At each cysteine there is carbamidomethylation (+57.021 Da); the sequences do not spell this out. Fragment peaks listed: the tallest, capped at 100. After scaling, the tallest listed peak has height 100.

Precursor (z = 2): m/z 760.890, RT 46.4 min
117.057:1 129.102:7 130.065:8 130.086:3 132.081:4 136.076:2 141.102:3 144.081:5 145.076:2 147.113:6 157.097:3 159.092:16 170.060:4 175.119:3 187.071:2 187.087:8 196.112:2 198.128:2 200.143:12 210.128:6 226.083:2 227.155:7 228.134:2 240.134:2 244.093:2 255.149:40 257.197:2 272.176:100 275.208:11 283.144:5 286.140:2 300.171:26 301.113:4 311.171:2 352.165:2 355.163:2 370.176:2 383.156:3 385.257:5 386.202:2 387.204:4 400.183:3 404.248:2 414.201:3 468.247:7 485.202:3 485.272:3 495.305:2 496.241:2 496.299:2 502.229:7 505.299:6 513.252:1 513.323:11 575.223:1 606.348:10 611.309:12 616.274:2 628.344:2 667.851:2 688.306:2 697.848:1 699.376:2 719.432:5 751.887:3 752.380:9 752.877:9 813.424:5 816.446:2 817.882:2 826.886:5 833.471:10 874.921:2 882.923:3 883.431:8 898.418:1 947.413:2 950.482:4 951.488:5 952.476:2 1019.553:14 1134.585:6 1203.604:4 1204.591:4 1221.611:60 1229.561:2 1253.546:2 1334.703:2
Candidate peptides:
1) WISDWNLTTEKK, probability 99%
Elemental formula: C70H105N17O21 | Intensity explained: 60% | Bond coverage: 11 of 11 | Protein match: Eukaryotic translation initiation factor 3 subunit M (EIF3M, Q7L2H7) | Precursor neutral mass: 1519.765 Da | Order not shown by the fragments: none
Annotation:
272.176	a(2)
1221.611	y(10)
300.171	b(2)
159.092	imm W
1019.553	y(8)
611.309	y(10)++
275.208	y(2)
833.471	y(7)
606.348	y(5)
752.877	parent-NH3++ iso1
752.380	parent-NH3++
502.229	b(4)
129.102	y(1)-H2O
1134.585	y(9)
505.299	y(4)
147.113	y(1)
719.432	y(6)
1204.591	y(10)-NH3
1203.604	y(10)-H2O
387.204	b(3)
130.086	y(1)-NH3
751.887	parent-H2O++
667.851	y(11)++
228.134	int NL
404.248	y(3)
1334.703	y(11)
816.446	y(7)-NH3
257.197	y(2)-H2O
688.306	b(5)
898.418	b(7)-NH3

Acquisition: The sample was obtained from Homo sapiens. The protease here was trypsin. Dissociation method: HCD.